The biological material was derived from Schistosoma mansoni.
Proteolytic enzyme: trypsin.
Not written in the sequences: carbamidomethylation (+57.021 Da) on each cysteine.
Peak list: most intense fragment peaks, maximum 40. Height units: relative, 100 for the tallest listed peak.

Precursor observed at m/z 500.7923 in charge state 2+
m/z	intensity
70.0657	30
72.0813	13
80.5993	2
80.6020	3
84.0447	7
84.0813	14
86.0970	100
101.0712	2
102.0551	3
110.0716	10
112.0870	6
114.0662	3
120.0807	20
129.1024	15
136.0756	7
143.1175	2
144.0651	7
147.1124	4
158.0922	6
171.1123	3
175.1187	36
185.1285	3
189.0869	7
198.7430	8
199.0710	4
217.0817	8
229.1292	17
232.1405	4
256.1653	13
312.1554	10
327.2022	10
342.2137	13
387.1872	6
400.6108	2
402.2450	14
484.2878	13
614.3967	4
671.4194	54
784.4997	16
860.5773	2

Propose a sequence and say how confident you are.
DTLGIVGLGR, 0.99

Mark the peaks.
72.0813: immonium V; 86.0970: immonium L/I; 112.0870: immonium R-NH3; 143.1175: internal LG-CO; 158.0922: y1-NH3; 171.1123: internal LG; 175.1187: y1; 189.0869: a2; 199.0710: b2-H2O; 217.0817: b2; 232.1405: y2; 312.1554: b3-H2O; 327.2022: internal GIVG; 387.1872: b4; 402.2450: y4; 484.2878: y5-NH3; 614.3967: y6; 671.4194: y7; 784.4997: y8

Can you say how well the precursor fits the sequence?
The mass error is -1.2 ppm, as the calculated m/z is 500.7929.

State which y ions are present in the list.
y1, y2, y4, y6, y7 and y8.

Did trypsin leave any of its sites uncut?
Zero missed sites.